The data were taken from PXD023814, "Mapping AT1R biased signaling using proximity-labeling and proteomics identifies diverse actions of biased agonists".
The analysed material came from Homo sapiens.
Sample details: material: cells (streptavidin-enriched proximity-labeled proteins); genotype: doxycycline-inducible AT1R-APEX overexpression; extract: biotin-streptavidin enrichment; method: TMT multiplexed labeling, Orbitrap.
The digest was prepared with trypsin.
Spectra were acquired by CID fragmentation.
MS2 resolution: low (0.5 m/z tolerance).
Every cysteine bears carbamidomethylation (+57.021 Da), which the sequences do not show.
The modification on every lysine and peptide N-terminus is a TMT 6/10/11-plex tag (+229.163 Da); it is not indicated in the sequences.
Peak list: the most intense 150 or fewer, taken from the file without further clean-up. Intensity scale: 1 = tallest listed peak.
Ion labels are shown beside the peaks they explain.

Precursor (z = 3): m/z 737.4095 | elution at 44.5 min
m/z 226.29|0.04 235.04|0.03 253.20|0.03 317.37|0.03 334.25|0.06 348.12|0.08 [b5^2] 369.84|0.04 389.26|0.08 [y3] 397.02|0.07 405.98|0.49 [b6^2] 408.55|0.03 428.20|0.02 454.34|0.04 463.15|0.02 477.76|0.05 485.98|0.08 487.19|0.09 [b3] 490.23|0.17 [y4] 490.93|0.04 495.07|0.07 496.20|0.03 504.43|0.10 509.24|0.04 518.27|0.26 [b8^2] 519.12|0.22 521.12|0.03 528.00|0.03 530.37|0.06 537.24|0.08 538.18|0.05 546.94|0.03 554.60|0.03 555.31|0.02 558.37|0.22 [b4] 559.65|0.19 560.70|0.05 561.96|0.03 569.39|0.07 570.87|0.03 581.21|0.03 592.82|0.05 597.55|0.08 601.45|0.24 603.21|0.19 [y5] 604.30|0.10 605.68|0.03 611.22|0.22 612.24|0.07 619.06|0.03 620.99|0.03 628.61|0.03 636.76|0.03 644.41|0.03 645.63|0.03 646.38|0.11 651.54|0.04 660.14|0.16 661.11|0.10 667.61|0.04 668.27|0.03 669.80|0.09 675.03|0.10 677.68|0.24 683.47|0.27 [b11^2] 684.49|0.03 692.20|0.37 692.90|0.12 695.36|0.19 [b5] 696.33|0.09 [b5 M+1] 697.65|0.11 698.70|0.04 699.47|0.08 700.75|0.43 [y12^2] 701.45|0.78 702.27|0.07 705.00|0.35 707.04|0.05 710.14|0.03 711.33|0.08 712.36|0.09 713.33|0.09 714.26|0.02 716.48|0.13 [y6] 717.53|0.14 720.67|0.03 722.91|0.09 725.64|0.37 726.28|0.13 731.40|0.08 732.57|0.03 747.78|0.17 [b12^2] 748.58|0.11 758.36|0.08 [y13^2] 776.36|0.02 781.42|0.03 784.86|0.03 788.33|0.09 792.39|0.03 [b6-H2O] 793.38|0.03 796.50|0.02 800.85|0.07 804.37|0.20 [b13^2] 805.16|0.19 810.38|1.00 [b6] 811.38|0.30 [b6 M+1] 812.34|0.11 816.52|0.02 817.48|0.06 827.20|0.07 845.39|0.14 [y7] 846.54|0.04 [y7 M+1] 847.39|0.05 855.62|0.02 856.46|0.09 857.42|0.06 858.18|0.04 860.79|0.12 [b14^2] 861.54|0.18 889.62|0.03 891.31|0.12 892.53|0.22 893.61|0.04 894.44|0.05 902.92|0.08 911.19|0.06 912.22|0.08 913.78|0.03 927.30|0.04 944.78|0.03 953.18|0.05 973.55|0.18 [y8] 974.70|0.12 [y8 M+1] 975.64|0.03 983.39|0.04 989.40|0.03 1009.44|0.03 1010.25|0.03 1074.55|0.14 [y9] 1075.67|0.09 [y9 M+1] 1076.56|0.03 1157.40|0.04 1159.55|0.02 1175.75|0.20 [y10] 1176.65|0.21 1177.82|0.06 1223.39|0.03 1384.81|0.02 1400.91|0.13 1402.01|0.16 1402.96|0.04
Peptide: SLGAHDPQTTQELLTTLR
Conf.: 0.90
Runners-up: none
Modifications: only the fixed ones; Elemental formula: C92[13C]4H161N26[15N]O32; Calculated monoisotopic mass: 2209.1906 Da; Precursor mass error: +7.3 ppm; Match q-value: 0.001; Cleavage: one end was not made by the enzyme; Stretches of unproven order: S1-G3, P7-Q8, T16-R18